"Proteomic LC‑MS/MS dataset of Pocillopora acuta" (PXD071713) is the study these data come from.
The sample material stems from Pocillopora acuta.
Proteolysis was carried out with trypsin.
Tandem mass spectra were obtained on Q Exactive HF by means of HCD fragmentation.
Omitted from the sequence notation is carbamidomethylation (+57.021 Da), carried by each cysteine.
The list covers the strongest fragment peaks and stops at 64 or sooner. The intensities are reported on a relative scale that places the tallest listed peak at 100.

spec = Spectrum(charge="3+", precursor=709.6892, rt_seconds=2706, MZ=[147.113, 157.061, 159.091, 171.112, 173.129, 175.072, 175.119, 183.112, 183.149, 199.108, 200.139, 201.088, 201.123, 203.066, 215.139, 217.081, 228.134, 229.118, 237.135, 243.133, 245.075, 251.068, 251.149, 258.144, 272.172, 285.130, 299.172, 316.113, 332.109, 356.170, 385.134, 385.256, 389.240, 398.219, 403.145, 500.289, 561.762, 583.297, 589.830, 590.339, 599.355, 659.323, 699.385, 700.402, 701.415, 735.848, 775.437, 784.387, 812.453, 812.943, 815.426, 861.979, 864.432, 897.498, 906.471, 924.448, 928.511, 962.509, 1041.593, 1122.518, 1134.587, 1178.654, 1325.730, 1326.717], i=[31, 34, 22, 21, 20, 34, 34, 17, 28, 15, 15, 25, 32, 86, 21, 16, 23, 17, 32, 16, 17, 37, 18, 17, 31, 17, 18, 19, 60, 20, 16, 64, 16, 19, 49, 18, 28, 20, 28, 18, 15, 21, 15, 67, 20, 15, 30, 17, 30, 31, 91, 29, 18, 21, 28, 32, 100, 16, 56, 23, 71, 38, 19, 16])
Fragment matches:
y1 147.113
y3 389.240
y6 775.437
y7 906.471
y9 1134.587
b2 237.135
b7 864.432
b9 1122.518
b9^2+ 561.762
y2-H2O 258.144
imm W 159.091
Peptide: VHFLHETEEVMSWILEK, secure, 99%
Modified residues: none
Chemical formula: C98H147N23O28S
Intensity explained: 17%
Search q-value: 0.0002
Measured neutral mass: 2126.046 Da
Order taken from the database: V1-H2, F3-T7, S12-I14, L15-E16